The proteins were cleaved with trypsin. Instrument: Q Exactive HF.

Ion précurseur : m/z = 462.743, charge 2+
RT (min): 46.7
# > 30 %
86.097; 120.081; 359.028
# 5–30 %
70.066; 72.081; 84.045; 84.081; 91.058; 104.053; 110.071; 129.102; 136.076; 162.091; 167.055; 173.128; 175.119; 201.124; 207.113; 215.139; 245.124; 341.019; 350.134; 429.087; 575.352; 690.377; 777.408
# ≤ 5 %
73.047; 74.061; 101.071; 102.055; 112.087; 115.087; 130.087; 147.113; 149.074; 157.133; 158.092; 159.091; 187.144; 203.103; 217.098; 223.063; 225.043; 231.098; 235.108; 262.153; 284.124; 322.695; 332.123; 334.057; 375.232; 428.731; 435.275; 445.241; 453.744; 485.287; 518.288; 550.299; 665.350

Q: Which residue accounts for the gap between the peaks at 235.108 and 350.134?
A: Here the gap is 115.026, a match for aspartate (D) with its residue mass of 115.027.

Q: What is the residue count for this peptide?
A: Number of residues: 8.

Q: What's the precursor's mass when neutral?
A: With 1.00728 as the proton mass, (m/z − 1.00728) × 2 = 923.471 Da.

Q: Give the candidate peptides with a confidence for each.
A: {"FSDISLSR": 0.99}

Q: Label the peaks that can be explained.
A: 86.097 Imm-L/I, 112.087 Imm-R-NH3, 120.081 Imm-F, 158.092 y_1-NH3, 173.128 internal IS-CO, 175.119 y_1, 201.124 internal IS, 207.113 a_2, 217.098 b_2-H2O, 235.108 b_2, 245.124 y_2-NH3, 262.153 y_2, 332.123 b_3-H2O, 350.134 b_3, 375.232 y_3, 445.241 y_4-NH3, 453.744 precursor-H2O^2+, 575.352 y_5, 690.377 y_6, 777.408 y_7

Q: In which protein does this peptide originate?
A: Uncharacterized protein (DPMN_059409, A0A9D4C424), residues 1339 to 1346 (shared; other genes: 2).

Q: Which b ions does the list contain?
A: b2 and b3.

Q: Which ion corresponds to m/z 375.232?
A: m/z 375.232 is due to y_3, that is, the last 3 residues (LSR), charge 1+.

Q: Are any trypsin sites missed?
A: None present.